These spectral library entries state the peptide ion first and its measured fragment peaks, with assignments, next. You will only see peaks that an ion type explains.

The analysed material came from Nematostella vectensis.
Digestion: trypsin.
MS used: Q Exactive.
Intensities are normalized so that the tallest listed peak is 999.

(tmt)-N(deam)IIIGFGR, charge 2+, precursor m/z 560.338
112.087 | 185 [R-NH3 immonium],
120.080 | 999 [F immonium],
157.108 | 44 [y1-H2O],
158.092 | 407 [y1-NH3],
171.112 | 50 [internal IG],
175.118 | 725 [y1],
177.101 | 75 [internal GF-CO],
205.096 | 63 [internal GF],
215.113 | 287 [y2-NH3],
227.174 | 77 [internal II],
230.169 | 741 [tag ion],
232.139 | 70 [y2],
345.196 | 779 [b1],
362.180 | 101 [y3-NH3],
419.202 | 100 [y4-NH3],
430.284 | 167 [a2],
436.228 | 136 [y4],
458.279 | 575 [b2],
549.315 | 156 [y5],
551.331 | 63 [precursor-H2O++],
571.363 | 598 [b3],
656.451 | 57 [a4],
662.395 | 231 [y6],
684.447 | 234 [b4],
741.469 | 524 [b5],
775.479 | 643 [y7],
860.542 | 72 [a6],
888.532 | 104 [b6]
Conf.: secure, 99%

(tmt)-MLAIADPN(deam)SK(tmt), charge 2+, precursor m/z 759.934
230.169 | 940 [tag ion],
333.214 | 144 [a1],
361.209 | 386 [b1],
376.274 | 203 [y1],
445.296 | 37 [y2-H2O],
463.306 | 619 [y2],
474.293 | 302 [b2],
517.335 | 46 [a3],
545.330 | 485 [b3],
630.418 | 49 [a4],
657.372 | 26 [y4-H2O],
658.413 | 244 [b4],
675.385 | 999 [y4],
729.450 | 120 [b5],
790.411 | 85 [y5],
844.477 | 581 [b6],
861.448 | 127 [y6],
974.534 | 101 [y7],
1045.570 | 111 [y8],
1056.555 | 78 [b8],
1158.652 | 60 [y9]
Conf.: secure, 99%

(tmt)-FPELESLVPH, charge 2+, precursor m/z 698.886
102.055 | 66 [E immonium],
110.071 | 299 [H immonium],
120.080 | 32 [F immonium],
138.066 | 32 [y1-H2O],
156.076 | 807 [y1],
173.128 | 14 [internal SL-CO],
197.128 | 15 [internal VP],
201.122 | 16 [internal SL],
227.101 | 38 [internal PE],
230.169 | 198 [tag ion],
235.118 | 975 [y2-H2O],
243.133 | 19 [internal EL],
253.128 | 999 [y2],
312.154 | 34 [internal LES-H2O],
330.163 | 12 [internal LES],
340.185 | 32 [internal PEL],
349.242 | 95 [a1],
352.196 | 16 [y3],
377.237 | 298 [b1],
469.227 | 49 [internal PELE],
556.258 | 27 [internal PELES],
575.337 | 17 [a3],
603.331 | 209 [b3],
669.344 | 15 [internal PELESL],
688.420 | 25 [a4],
716.414 | 167 [b4],
817.462 | 27 [a5],
845.457 | 266 [b5],
904.494 | 83 [a6],
914.478 | 227 [b6-H2O],
932.488 | 590 [b6],
1017.577 | 191 [a7],
1027.562 | 168 [b7-H2O],
1045.572 | 402 [b7],
1116.646 | 47 [a8],
1144.640 | 149 [b8]
Conf.: secure, 99%

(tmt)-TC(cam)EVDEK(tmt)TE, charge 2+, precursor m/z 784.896
230.169 | 999 [tag ion],
303.222 | 146 [a1],
331.216 | 315 [b1],
463.252 | 76 [a2],
487.307 | 39 [internal EK(tmt)],
491.247 | 85 [b2],
592.294 | 83 [a3],
606.364 | 278 [y3],
620.288 | 324 [b3],
660.845 | 347 [b7++],
691.362 | 59 [a4],
702.362 | 40 [b8-H2O++],
711.367 | 202 [b8++],
717.396 | 66 [y4-H2O],
719.357 | 188 [b4],
735.406 | 595 [y4],
834.383 | 772 [b5],
850.432 | 236 [y5],
935.424 | 71 [a6],
949.498 | 188 [y6],
963.424 | 215 [b6],
1078.543 | 109 [y7],
1220.569 | 33 [y8-H2O],
1238.570 | 234 [y8]
Conf.: secure, 99%